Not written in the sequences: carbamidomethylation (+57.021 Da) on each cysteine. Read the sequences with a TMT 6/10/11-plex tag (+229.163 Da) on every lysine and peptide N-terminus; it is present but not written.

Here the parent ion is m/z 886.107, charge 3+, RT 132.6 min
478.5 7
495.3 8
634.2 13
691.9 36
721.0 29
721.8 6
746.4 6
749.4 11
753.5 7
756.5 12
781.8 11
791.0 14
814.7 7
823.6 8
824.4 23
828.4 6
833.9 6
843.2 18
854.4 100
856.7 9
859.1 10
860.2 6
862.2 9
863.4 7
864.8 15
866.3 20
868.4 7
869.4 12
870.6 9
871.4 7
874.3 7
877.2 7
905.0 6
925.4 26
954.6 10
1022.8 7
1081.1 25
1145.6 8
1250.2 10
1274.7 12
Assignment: LLDRFDYDDEPEAVEES[+27.9949]K (doubtful, 35%)
Neutral mass: 2655.299 Da
Assigned peaks: 691.9: b9^2+ | 634.2: b8^2+ | 1274.7: y9 | 869.4: b12^2+ | 756.5: b10^2+ | 749.4: y4 | 954.6: b14^2+ | 856.7: b5-H2O | 1145.6: y8 | 495.3: b6^2+ | 905.0: b13^2+

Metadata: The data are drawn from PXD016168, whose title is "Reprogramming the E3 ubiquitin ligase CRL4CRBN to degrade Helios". The origin of the sample is Homo sapiens. The sample: run type: fraction series; strain: Jurkat; material: cells; health: T-cell acute lymphoblastic leukemia cell line; time: 4 hours; tmt channels: vehicle (DMSO) x3, ALV1 1 µM, ALV2 1 µM; fraction: 18. Proteolytic enzyme: trypsin. Mass spectrometer Orbitrap Fusion Lumos, fragmentation CID. Low-resolution MS/MS; allow 0.5 m/z on fragment masses.